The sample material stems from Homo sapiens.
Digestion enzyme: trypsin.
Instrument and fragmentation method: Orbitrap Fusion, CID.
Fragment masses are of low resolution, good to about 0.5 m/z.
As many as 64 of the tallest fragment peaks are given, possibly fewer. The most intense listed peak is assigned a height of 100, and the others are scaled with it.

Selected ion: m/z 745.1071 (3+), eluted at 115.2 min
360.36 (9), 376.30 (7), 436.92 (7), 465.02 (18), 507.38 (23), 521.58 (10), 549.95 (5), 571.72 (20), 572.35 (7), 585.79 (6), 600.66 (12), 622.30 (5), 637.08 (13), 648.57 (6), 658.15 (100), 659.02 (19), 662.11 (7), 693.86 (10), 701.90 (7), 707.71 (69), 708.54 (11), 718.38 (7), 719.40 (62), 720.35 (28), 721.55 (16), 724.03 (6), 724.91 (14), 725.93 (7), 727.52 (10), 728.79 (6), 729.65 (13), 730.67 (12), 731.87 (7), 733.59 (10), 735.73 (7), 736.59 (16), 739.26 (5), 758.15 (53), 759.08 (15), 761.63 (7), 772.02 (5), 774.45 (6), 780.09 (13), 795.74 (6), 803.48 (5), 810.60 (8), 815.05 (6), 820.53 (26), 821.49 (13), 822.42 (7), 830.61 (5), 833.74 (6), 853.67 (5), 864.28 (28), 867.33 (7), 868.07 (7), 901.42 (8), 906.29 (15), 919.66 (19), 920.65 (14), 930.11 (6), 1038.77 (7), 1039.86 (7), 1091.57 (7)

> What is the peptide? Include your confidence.
[TMT6plex]-K[TMT6plex]VIELTGDVTPDMK[TMT6plex] (near certain, 99%)

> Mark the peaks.
y4 2+ = 360.36, y1 = 376.30, b4 2+ = 465.02, y2 = 507.38, b5 2+ = 521.58, b7 2+ = 600.66, y3 = 622.30, b8 2+ = 658.15, b9 2+ = 707.71, y4 = 719.40, y4 isotope = 720.35, b10 2+ = 758.15, y12 2+ = 774.45, y5-NH3 = 803.48, y5 = 820.53, y5 isotope = 821.49, b12 2+ = 864.28, y6 = 919.66, y6 isotope = 920.65, y8 = 1091.57

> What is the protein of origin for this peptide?
Activating signal cointegrator 1 complex subunit 3 (ASCC3, Q8N3C0), residues 1403 to 1416.